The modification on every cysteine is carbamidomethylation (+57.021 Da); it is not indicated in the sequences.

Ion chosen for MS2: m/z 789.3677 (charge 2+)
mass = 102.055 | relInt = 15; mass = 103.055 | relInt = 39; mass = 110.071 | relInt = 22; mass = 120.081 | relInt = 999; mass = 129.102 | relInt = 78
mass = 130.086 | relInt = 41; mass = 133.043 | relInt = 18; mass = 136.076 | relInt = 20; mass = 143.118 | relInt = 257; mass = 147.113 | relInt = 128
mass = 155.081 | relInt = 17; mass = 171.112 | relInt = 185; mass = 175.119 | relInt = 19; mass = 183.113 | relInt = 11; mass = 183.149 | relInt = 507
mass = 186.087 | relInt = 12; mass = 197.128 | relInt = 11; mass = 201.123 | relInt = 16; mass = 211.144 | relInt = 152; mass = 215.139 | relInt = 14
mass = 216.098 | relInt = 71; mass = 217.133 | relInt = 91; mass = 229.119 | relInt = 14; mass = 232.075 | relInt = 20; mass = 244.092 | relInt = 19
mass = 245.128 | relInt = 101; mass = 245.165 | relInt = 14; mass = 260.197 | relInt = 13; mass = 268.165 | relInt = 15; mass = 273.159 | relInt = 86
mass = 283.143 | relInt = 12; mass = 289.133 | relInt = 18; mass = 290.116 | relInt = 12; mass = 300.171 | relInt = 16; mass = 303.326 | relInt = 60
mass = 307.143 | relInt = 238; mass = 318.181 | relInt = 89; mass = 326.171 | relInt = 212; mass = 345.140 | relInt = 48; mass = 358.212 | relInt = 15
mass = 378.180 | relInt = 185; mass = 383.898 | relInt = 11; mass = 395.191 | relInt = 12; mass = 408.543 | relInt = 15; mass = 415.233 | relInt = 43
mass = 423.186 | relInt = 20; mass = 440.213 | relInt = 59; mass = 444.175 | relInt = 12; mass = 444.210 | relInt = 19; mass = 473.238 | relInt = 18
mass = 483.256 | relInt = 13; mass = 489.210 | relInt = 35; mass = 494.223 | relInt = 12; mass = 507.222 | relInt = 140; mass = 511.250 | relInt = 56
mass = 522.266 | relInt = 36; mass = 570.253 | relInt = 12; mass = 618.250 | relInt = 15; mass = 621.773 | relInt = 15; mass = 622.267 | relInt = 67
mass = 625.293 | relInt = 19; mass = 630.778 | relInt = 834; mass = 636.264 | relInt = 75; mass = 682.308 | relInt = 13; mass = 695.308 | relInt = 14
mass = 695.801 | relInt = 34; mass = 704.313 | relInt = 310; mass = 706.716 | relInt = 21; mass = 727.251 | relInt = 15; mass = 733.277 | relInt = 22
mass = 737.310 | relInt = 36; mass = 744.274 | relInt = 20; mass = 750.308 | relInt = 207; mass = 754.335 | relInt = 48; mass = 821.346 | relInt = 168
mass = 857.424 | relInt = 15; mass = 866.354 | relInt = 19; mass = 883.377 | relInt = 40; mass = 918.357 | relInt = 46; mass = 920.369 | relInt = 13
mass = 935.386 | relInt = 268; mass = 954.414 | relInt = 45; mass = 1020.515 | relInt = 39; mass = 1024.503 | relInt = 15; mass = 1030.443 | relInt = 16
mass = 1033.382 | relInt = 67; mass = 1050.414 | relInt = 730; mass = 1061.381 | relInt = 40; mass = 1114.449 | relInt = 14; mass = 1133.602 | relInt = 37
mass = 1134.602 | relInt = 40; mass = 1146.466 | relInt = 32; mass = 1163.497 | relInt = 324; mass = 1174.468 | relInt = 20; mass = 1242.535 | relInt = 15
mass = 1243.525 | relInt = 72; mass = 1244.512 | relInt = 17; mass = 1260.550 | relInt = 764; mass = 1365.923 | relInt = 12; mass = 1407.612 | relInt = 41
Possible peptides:
  GIFPIDNANEEACK, very high, 99%
Mods: only the fixed ones
Chemical formula: C67H104N18O24S
Share of listed intensity explained: 88%
Stretches of unproven order: G1-I2
Annotation: 102.055 (immonium E), 120.081 (immonium F), 129.102 (y1-H2O), 130.086 (y1-NH3), 133.043 (immonium C(cam)), 143.118 (a2), 147.113 (y1), 171.112 (b2), 183.149 (internal-PI-CO), 186.087 (internal-NA), 201.123 (internal-ID-CO), 211.144 (internal-PI), 216.098 (internal-NE-CO), 217.133 (internal-FP-CO), 229.119 (internal-ID), 232.075 (internal-AC), 244.092 (internal-NE), 245.128 (internal-FP), 289.133 (y2-H2O), 290.116 (y2-NH3), 300.171 (b3-H2O), 307.143 (y2), 318.181 (b3), 326.171 (internal-PID), 358.212 (internal-IFP), 378.180 (y3), 415.233 (b4), 440.213 (internal-PIDN), 444.175 (internal-ANEE), 473.238 (internal-FPID), 489.210 (y4-H2O), 507.222 (y4), 511.250 (internal-PIDNA), 618.250 (y5-H2O), 621.773 (y11-H2O²⁺), 622.267 (y11-NH3²⁺), 625.293 (internal-PIDNAN), 630.778 (y11²⁺), 636.264 (y5), 695.308 (y12-H2O²⁺), 695.801 (y12-NH3²⁺), 704.313 (y12²⁺), 733.277 (y6-NH3), 750.308 (y6), 821.346 (y7), 918.357 (y8-NH3), 935.386 (y8), 1033.382 (y9-NH3), 1050.414 (y9), 1146.466 (y10-NH3), 1163.497 (y10), 1242.535 (y11-H2O), 1243.525 (y11-NH3), 1260.550 (y11), 1407.612 (y12)

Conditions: The digesting enzyme was trypsin.